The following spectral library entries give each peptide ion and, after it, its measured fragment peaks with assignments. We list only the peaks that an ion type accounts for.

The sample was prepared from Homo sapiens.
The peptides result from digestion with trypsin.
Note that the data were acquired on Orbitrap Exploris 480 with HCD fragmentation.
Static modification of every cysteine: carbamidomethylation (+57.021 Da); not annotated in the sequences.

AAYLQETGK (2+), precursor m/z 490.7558
136.076=100 imm. Y
675.367=58 y_6
838.430=56 y_7
562.283=43 y_5
249.160=21 internal YL-CO
143.082=19 b_2
306.145=19 b_3
419.719=18 y_7++
545.256=18 y_5-NH3
305.182=14 y_3
434.224=14 y_4
909.467=10 y_8
207.113=9 internal AY-CO
544.272=9 y_5-H2O
204.134=8 y_2
147.113=8 y_1
277.155=8 internal YL
129.102=6 y_1-H2O
235.108=5 internal AY
258.108=4 internal QE
416.214=4 y_4-H2O
405.214=3 internal YLQ
130.086=3 y_1-NH3
242.150=2 internal LQ
186.124=2 y_2-H2O
338.187=2 y_6++
455.238=2 y_8++
411.206=2 y_7-NH3++
820.421=2 y_7-H2O
534.257=2 internal YLQE
657.357=2 y_6-H2O
Assignment confidence: 99%